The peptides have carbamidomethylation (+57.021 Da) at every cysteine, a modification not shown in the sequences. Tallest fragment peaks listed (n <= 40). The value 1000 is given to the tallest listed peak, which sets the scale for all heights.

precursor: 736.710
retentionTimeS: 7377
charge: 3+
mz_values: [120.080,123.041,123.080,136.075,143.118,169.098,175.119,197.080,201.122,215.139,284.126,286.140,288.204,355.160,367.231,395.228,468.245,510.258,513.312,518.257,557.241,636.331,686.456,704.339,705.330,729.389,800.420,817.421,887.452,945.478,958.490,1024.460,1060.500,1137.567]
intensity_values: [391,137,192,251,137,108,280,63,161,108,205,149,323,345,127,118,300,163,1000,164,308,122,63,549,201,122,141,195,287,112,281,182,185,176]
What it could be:
  DPAALPALCDLLASATDPQIR, 0.90
Mods: only the fixed ones
Calculated monoisotopic mass: 2207.1256 Da
Bonds covered: 13 of 20
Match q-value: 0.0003
Protein match: Importin 4 (Predicted), isoform CRA_b (Ipo4, A6KH24)
Location: 34-54
Species: Rattus norvegicus
Explained peaks: 169.10 is internal-PA, 175.12 is y1, 284.13 is b3, 288.20 is y2, 355.16 is b4, 468.25 is b5, 513.31 is y4, 557.24 is internal-PALCD, 636.33 is b7, 729.39 is y6, 800.42 is y7, 887.45 is y8, 958.49 is y9, 1024.46 is b10, 1137.57 is b11

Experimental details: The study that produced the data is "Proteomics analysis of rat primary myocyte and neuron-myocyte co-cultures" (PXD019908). Sample: Rattus norvegicus. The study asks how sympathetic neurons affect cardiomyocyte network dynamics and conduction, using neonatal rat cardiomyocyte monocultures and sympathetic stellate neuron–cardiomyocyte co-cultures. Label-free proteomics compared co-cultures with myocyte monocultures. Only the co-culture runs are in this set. Sample conditions: material: neonatal cardiomyocyte and sympathetic neuron co-culture cells; treatment: co-culture with sympathetic stellate neurons. Proteolysis: trypsin. The instrument was Q Exactive.